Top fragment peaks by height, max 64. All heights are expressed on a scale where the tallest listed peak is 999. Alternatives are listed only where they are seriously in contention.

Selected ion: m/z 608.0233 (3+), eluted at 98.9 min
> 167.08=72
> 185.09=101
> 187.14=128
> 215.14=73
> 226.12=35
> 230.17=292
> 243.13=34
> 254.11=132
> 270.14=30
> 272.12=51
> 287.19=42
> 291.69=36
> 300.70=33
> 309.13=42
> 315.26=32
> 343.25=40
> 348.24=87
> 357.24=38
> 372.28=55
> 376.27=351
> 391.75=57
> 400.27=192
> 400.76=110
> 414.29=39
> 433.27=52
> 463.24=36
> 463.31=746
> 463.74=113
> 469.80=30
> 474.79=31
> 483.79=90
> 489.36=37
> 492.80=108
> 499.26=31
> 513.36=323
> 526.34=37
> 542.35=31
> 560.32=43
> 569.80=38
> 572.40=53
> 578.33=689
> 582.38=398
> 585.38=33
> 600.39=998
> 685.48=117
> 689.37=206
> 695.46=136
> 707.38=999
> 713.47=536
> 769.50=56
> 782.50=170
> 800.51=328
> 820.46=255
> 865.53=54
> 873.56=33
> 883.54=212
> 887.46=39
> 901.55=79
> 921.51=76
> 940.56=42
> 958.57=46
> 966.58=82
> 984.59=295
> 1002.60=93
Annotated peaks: y1 +K[+229.1629] at 376.27; y2 +S at 463.31; y3 +D at 578.33; y4 +E at 707.38; y5 +I at 820.46; y6 +T at 921.51; b1 +[+229.1629]-G at 287.19; b2 +I at 400.27; b3 +L at 513.36; b4 +S at 600.39; b5 +I at 713.47; b6 +S at 800.51; b7 +T at 901.55; b8 +T at 1002.60; y3-H2O at 560.32; y4-H2O at 689.37; b4-H2O at 582.38; b5-H2O at 695.46; b6-H2O at 782.50; b7-H2O at 883.54; b8-H2O at 984.59; a2 at 372.28; a4 at 572.40; a5 at 685.48; a7 at 873.56; internal TI-CO at 187.14; internal TI at 215.14; internal IE at 243.13; whole tag at 230.17
Shortlist:
  [+229.1629]-GILSISTTIEDSK[+229.1629] | high, 99%
Modified residues: a TMT 6/10/11-plex tag on the N-terminus and a TMT 6/10/11-plex tag on K13
Molecular formula: C74[13C]8H142N16[15N]2O27
Organism: Drosophila melanogaster
Precursor neutral mass: 1821.048 Da
Residues the ladder does not order: none

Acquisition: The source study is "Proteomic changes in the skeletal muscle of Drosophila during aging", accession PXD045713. Species: Drosophila melanogaster. Conditions of this sample: run type: fraction series; strain: w1118; material: thorax (skeletal muscle), male; mixed conditions: age 1 week and 8 weeks; fraction: 1. The protease here was trypsin. Instrument: Orbitrap Fusion (fragmentation by HCD).